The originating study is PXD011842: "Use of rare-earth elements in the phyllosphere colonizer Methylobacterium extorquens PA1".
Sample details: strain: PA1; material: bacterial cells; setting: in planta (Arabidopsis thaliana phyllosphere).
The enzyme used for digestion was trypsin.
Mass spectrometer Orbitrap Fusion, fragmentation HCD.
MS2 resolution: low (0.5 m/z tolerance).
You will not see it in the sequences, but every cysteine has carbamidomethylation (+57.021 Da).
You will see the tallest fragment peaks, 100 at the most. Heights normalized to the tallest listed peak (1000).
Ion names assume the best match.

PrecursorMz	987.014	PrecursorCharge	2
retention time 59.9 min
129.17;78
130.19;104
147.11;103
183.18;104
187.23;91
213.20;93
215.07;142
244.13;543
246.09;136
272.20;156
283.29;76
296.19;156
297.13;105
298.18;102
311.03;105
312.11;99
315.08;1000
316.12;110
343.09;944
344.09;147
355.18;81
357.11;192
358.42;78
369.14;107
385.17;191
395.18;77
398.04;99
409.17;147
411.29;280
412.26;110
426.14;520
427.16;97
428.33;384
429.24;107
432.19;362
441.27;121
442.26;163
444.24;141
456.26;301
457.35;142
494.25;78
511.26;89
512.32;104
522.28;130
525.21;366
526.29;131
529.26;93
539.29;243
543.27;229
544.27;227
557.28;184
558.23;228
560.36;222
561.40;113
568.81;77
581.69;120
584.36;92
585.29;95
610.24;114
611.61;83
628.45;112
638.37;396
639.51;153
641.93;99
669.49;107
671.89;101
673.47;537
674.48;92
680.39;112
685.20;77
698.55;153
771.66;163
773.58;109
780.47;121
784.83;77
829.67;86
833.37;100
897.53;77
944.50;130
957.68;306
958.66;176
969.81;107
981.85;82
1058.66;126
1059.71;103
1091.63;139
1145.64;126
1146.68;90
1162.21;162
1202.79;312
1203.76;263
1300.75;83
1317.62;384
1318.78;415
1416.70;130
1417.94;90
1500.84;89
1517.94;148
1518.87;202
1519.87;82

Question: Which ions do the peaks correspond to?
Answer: 147.11 (y1 +K), 246.09 (y2 +V), 432.19 (y4 +GE), 560.36 (y5 +Q), 673.47 (y6 +I), 957.68 (y9 +GQV), 1058.66 (y10 +T), 1145.64 (y11 +S), 1202.79 (y12 +G), 1317.62 (y13 +D), 1416.70 (y14 +V), 1517.94 (y15 +T), 244.13 (b3 +AGD), 343.09 (b4 +V), 456.26 (b5 +I), 557.28 (b6 +T), 1300.75 (b14), 130.19 (y1-17), 358.42 (y3-17), 543.27 (y5-17), 539.29 (b6-18), 638.37 (b7-18), 897.53 (b10-18), 428.33 (a5), 529.26 (a6), 628.45 (a7), 639.51 (b7-18 13C), 674.48 (y6 13C), 958.66 (y9 13C), 1059.71 (y10 13C), 1146.68 (y11 13C), 1203.76 (y12 13C)

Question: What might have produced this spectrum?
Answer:
  AGDVITVDGSTGQVIQGEVK (confidence 99%)